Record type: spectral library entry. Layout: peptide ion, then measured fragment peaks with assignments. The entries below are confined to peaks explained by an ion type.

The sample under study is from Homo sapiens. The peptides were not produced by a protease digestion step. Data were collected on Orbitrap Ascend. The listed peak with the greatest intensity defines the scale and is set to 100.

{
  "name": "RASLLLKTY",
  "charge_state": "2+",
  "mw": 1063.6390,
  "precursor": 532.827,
  "msms": {"136.08": [15, "imm Y"],"182.08": [27, "y1"],"265.12": [9, "y2-H2O"],"283.13": [30, "y2"],"411.22": [8, "y3"],"433.28": [20, "b8-H2O²⁺"],"541.35": [28, "b5"],"626.44": [13, "a6"],"654.43": [80, "b6"],"782.52": [92, "b7"],"883.57": [64, "b8"],"1064.65": [100, "prec"]}
}
Certainty: 0.99

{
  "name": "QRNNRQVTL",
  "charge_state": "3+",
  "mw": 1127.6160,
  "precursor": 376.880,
  "msms": {"132.10": [13, "y1"],"215.14": [2, "y2-H2O"],"233.15": [10, "y2"],"268.14": [2, "b2-NH3"],"285.17": [2, "b2"],"326.18": [2, "b5-H2O²⁺"],"382.18": [4, "b3-NH3"],"390.21": [3, "b6-H2O²⁺"],"439.74": [2, "b7-H2O²⁺"],"440.23": [4, "b7-NH3²⁺"],"513.25": [3, "b4"],"641.36": [5, "a5"],"652.33": [15, "b5-NH3"],"669.35": [43, "b5"],"769.42": [21, "a6"],"780.39": [27, "b6-NH3"],"797.41": [91, "b6"],"868.49": [100, "a7"],"896.48": [45, "b7"],"969.53": [71, "a8"],"979.52": [54, "b8-H2O"],"980.50": [6, "b8-NH3"],"997.53": [38, "b8"]}
}
Certainty: 0.99

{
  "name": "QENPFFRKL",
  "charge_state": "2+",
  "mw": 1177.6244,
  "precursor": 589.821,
  "msms": {"120.08": [17, "imm F"],"132.10": [6, "y1"],"212.10": [15, "int. NP"],"230.11": [8, "a2"],"240.10": [9, "b2-H2O"],"241.08": [16, "b2-NH3"],"258.11": [11, "b2"],"354.14": [14, "b3-H2O"],"355.13": [13, "b3-NH3"],"372.15": [7, "b3"],"404.25": [18, "y6²⁺"],"461.27": [8, "y7²⁺"],"563.37": [10, "y4"],"581.31": [89, "prec-NH3²⁺"],"710.43": [18, "y5"],"807.49": [87, "y6"],"921.53": [66, "y7"],"1050.57": [11, "y8"],"1178.64": [100, "prec"]}
}
Certainty: 0.99

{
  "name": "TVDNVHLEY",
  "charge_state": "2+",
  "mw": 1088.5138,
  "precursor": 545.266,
  "msms": {"110.07": [7, "imm H"],"136.08": [9, "imm Y"],"173.13": [100, "a2"],"182.08": [15, "y1"],"183.11": [1, "b2-H2O"],"201.12": [13, "b2"],"293.11": [2, "y2-H2O"],"316.15": [1, "b3"],"329.15": [1, "int. VDN"],"362.18": [1, "int. HLE-H2O"],"380.19": [2, "int. HLE"],"466.20": [19, "int. DNVH"],"561.27": [12, "y4"],"660.34": [3, "y5"],"774.38": [5, "y6"],"871.39": [5, "y7-H2O"],"889.41": [78, "y7"],"988.47": [4, "y8"]}
}
Certainty: 0.99